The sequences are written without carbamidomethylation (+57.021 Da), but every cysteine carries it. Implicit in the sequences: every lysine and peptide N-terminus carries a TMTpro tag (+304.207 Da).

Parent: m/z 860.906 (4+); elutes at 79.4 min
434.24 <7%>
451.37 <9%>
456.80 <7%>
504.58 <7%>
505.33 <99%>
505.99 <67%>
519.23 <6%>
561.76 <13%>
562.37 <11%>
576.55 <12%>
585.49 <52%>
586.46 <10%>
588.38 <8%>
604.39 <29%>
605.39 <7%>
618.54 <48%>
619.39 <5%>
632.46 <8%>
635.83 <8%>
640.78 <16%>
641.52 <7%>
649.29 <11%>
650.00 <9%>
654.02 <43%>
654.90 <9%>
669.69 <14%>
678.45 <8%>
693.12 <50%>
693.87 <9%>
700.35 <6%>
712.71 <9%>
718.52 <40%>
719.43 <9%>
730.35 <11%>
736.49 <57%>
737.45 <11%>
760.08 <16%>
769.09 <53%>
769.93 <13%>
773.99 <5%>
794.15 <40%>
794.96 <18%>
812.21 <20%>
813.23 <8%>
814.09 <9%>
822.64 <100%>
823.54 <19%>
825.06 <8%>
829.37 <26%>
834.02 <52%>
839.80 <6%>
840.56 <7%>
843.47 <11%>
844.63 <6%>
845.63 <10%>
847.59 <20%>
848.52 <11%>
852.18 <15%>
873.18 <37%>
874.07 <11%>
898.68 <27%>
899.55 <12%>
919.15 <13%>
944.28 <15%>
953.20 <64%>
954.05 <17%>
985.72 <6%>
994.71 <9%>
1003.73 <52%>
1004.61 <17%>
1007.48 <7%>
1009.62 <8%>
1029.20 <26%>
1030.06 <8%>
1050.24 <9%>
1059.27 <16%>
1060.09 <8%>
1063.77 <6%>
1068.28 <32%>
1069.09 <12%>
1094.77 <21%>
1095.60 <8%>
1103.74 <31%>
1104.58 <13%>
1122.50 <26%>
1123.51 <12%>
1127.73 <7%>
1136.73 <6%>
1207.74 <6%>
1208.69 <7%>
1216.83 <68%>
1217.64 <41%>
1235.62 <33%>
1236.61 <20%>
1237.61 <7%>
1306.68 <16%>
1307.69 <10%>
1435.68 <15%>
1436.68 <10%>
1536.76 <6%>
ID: EAVNECDIAETCTGDSSQCPPNLHK, very strong, 99%
Matched intensity: 57%
Bond coverage: 21 of 24
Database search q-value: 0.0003
Source protein: ADAM metallopeptidase domain 11 (Adam11, D4A6U1)
Position in protein: 470-494
Species: Rattus norvegicus
Peak labels:
m/z 822.64: y12^2
m/z 505.33: b2
m/z 1216.83: b19^2
m/z 953.20: y14^2
m/z 736.49: y10^2 or y17^3
m/z 1003.73: y15^2
m/z 585.49: y7^2
m/z 693.12: y9^2
m/z 654.02: b9^2
m/z 718.52: b4
m/z 794.15: y11^2
m/z 873.18: y13^2
m/z 1235.62: b8
m/z 1068.28: y16^2
m/z 1103.74: y17^2
m/z 604.39: b3
m/z 1029.20: b16^2
m/z 1122.50: b7
m/z 1236.61: b8 M+1
m/z 847.59: b5
m/z 1306.68: b9
m/z 1435.68: b10
m/z 669.69: y15^3
m/z 919.15: b14-H2O^2
m/z 1123.51: b7 M+1
m/z 848.52: b5 M+1
m/z 1307.69: b9 M+1
m/z 1436.68: b10 M+1
m/z 712.71: y16^3
m/z 719.43: b4 M+1
m/z 451.37: y1
m/z 1009.62: y6
m/z 635.83: y14^3
m/z 588.38: y2
m/z 605.39: b3 M+1
m/z 1208.69: y19-H2O^2
m/z 1127.73: b18-H2O^2
m/z 1007.48: b6
m/z 434.24: b1
m/z 456.80: y5^2
m/z 985.72: b15^2
m/z 1536.76: b11
m/z 700.35: b4-H2O
m/z 1136.73: b18^2

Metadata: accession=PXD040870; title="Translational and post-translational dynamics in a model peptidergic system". Taxon: Rattus norvegicus. Sample conditions: strain: Sprague Dawley; material: supraoptic nucleus (neuronal cell bodies); group: treatments mixed within TMT plex: control and 48 h water deprivation; fraction: 13. Enzyme: trypsin. The instrument in this experiment was Orbitrap Fusion Lumos; ions were fragmented by CID. Fragment m/z values are accurate only to about 0.5.